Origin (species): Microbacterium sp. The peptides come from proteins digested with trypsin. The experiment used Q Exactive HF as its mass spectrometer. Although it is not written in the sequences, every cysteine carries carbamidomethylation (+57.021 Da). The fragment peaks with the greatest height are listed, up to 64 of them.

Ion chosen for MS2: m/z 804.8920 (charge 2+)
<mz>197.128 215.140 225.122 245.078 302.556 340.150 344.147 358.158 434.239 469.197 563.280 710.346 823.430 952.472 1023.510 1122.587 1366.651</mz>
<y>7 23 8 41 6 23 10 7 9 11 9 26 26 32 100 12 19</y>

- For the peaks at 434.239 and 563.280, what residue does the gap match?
  The observed gap, 129.041, agrees with the residue mass of glutamate (E), 129.043.

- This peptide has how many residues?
  It contains 14 residues.

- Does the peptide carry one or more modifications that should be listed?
  No reportable modification.

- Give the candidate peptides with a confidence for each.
  - ELDEVAELFESATR	99%

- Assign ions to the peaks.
  1023.51 y9
245.08 int(DE)
952.47 y8
710.35 y6
823.43 y7
340.15 b3-H2O
215.14 a2
1366.65 y12
1122.59 y10
469.20 b4-H2O
344.15 int(DEV)
434.24 y4
563.28 y5
225.12 b2-H2O
358.16 b3

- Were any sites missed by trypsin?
  No.

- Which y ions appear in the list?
  y4, y5, y6, y7, y8, y9, y10 and y12.